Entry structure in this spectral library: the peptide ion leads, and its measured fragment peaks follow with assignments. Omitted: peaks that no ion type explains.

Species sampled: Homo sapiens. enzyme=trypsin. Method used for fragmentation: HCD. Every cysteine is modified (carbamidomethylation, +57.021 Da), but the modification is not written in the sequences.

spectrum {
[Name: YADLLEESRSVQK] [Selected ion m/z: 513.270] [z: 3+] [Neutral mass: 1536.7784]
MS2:
m=101.0717 h=4 = immonium Q; m=102.0559 h=8 = immonium E
m=129.1028 h=26 = y1-H2O; m=130.0869 h=16 = y1-NH3
m=136.0763 h=100 = immonium Y; m=147.1135 h=21 = y1
m=201.1242 h=15 = internal-DL-CO; m=207.1136 h=35 = a2
m=215.1400 h=7 = internal-LE-CO; m=229.1193 h=10 = internal-DL
m=235.1085 h=12 = b2; m=243.1343 h=4 = internal-LE
m=257.1620 h=2 = y2-H2O; m=258.1459 h=6 = y2-NH3
m=275.1721 h=4 = y2; m=300.1570 h=6 = internal-ADL
m=350.1357 h=7 = b3; m=472.7462 h=2 = y8-H2O(2+)
m=481.7492 h=3 = y8(2+); m=538.2929 h=14 = y9(2+)
m=594.8354 h=9 = y10(2+); m=652.3491 h=19 = y11(2+)
m=687.8680 h=13 = y12(2+); m=704.4142 h=4 = y6
m=833.4521 h=8 = y7; m=962.4894 h=11 = y8
m=1075.5785 h=5 = y9
}
Posterior probability: 99%

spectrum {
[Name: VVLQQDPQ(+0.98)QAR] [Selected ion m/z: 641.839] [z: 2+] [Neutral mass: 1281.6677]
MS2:
m=101.0713 h=5 = immonium Q; m=171.1490 h=48 = a2
m=175.1188 h=11 = y1; m=185.1647 h=5 = internal-VL-CO
m=199.1440 h=54 = b2; m=213.1594 h=5 = internal-VL
m=242.1495 h=30 = internal-LQ; m=246.1559 h=7 = y2
m=257.1239 h=4 = internal-QQ; m=300.6581 h=5 = y5(2+)
m=312.2276 h=9 = b3; m=341.2179 h=4 = internal-VLQ
m=370.2075 h=4 = internal-LQQ; m=374.2140 h=8 = y3
m=477.2245 h=16 = y8-H2O(2+); m=485.2348 h=4 = internal-LQQD
m=583.2825 h=4 = y5-NH3; m=600.3094 h=100 = y5
m=715.3366 h=23 = y6; m=825.3829 h=4 = y7-H2O
m=826.3694 h=9 = y7-NH3; m=843.3950 h=43 = y7
m=953.4448 h=4 = y8-H2O; m=954.4272 h=13 = y8-NH3
m=971.4533 h=30 = y8; m=1084.5370 h=35 = y9
}
Posterior probability: 90%
Lower-ranked matches: VVLQQDPQQ(+0.98)AR (10%)